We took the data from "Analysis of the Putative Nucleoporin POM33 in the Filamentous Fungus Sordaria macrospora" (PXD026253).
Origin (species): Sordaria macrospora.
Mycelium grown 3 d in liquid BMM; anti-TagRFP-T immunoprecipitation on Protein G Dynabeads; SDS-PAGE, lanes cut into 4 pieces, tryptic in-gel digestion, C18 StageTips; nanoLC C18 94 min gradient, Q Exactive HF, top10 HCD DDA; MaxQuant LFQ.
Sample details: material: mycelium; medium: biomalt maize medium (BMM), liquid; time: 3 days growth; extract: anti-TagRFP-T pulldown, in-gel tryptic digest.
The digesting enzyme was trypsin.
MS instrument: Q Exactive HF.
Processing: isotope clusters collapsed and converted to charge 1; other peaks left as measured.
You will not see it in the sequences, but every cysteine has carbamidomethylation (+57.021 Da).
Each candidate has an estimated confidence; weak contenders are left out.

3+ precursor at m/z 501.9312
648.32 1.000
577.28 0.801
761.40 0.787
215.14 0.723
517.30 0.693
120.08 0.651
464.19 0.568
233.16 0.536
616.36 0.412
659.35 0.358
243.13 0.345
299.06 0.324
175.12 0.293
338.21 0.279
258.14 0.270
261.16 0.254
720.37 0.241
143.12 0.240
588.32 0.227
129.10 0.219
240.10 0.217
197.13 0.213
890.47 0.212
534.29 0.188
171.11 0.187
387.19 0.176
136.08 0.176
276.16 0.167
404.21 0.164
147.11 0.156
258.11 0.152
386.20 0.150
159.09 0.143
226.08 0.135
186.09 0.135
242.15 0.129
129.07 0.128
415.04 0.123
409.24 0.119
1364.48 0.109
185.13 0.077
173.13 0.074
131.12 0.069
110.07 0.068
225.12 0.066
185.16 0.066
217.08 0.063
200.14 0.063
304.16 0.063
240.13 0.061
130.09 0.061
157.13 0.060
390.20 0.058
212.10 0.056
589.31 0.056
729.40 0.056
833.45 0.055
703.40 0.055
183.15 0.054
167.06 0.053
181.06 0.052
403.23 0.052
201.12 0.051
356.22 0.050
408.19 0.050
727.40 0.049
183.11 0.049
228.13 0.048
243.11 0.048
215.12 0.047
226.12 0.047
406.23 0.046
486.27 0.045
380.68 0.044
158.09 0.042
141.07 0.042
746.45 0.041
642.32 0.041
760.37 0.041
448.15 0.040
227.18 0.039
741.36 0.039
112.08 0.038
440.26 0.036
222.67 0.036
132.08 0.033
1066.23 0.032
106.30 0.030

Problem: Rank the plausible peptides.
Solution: FLEQQNQVLQT[Formyl]K
Confidence in the match: 0.90

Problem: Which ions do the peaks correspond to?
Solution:
120.08	imm. F
129.10	y1-H2O
130.09	y1-NH3
147.11	y1
233.16	a2
258.14	y2-H2O
261.16	b2
276.16	y2
386.20	y3-H2O
387.19	y3-NH3
390.20	b3
404.21	y3
517.30	y4
616.36	y5
727.40	y6-NH3